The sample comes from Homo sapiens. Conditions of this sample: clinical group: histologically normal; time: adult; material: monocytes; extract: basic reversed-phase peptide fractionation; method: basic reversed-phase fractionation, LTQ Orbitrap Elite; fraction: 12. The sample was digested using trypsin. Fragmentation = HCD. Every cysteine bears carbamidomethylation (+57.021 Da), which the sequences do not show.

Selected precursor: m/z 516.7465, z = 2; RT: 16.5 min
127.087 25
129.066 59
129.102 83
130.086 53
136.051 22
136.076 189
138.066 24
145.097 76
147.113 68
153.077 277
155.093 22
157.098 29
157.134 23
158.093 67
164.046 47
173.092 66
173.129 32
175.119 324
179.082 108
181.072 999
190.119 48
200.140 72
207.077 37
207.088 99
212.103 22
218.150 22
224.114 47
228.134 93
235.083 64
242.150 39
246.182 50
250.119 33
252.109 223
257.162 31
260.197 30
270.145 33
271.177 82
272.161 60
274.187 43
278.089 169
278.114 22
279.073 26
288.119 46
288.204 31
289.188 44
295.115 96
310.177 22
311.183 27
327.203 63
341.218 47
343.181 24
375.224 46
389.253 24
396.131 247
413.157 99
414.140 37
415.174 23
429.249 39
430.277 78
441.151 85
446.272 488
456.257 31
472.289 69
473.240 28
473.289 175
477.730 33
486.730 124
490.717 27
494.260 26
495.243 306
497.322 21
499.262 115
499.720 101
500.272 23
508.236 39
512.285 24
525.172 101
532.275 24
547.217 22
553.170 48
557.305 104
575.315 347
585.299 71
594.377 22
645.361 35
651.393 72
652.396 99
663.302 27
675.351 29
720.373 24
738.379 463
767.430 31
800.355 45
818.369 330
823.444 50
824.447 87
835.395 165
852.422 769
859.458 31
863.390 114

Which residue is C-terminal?
R, arginine.

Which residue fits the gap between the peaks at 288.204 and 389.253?
Measured gap 101.049 versus residue mass 101.048: a match to threonine (T).

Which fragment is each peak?
* 181.072 = b_1
* 852.422 = y_7
* 446.272 = y_4
* 738.379 = y_6
* 575.315 = y_5
* 175.119 = y_1
* 153.077 = a_1
* 136.076 = imm. Y
* 278.089 = b_2-NH3
* 835.395 = y_7-NH3
* 557.305 = y_5-H2O
* 295.115 = b_2
* 441.151 = b_3-NH3
* 271.177 = y_2-NH3
* 158.093 = y_1-NH3
* 272.161 = internal-GTL
* 288.119 = internal-EGT
* 429.249 = y_4-NH3
* 508.236 = parent-NH3++
* 250.119 = internal-NY-CO
* 288.204 = y_2
* 720.373 = y_6-H2O
* 389.253 = y_3
* 278.114 = internal-NY

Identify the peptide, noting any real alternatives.
[+43.0058]-HNYEGTLR, probability 0.99

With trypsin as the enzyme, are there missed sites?
Zero missed sites.